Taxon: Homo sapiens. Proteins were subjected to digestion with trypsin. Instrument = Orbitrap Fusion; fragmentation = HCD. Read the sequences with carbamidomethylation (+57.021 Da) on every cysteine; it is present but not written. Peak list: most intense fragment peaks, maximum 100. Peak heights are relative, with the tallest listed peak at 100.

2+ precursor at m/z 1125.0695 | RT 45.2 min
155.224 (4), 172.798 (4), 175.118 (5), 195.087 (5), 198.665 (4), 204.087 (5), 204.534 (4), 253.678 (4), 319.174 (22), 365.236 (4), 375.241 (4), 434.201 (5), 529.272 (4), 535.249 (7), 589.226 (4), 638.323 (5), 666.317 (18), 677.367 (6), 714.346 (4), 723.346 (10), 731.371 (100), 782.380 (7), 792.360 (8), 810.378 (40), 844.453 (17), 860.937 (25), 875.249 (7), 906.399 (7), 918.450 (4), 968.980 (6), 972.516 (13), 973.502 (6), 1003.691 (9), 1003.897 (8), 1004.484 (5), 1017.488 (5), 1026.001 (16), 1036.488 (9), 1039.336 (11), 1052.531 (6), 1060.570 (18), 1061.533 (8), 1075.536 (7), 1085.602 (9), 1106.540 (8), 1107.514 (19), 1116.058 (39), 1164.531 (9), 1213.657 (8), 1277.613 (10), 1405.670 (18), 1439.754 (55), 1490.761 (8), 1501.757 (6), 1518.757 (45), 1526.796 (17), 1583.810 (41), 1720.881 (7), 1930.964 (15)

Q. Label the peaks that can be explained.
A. 731.371 y7 | 1439.754 y13 | 1518.757 b14 | 1583.810 y15 | 810.378 b8 | 1116.058 parent-H2O++ | 860.937 y16++ | 319.174 y3 | 666.317 b6 | 1405.670 b13 | 1526.796 y14 | 844.453 y8 | 1026.001 y19++ | 1930.964 b18 | 972.516 y9 | 1277.613 b12 | 723.346 b7 | 1036.488 b10 | 1085.602 y10 | 1164.531 b11 | 1490.761 a14 | 1213.657 y11 | 792.360 b8-H2O | 535.249 y5 | 1075.536 y20++ | 782.380 a8 | 1720.881 y16 | 968.980 y18++ | 1017.488 y19-NH3++ | 175.118 y1 | 434.201 y4 | 195.087 int(HG) | 638.323 a6 | 714.346 y7-NH3 | 918.450 y17++ | 529.272 b5

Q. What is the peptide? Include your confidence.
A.
* VVNTDHGSPEQLQIPVTDSGR, 0.99

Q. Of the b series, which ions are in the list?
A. b5, b6, b7, b8, b10, b11, b12, b13, b14 and b18.

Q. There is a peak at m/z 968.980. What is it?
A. The ion at m/z 968.980 is y18++, corresponding to the last 18 residues (TDHGSPEQLQIPVTDSGR), charge 2+.

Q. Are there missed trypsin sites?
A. No site was missed.

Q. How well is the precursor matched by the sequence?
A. The calculated m/z equals 1125.0615; accordingly, the error equals +7.1 ppm.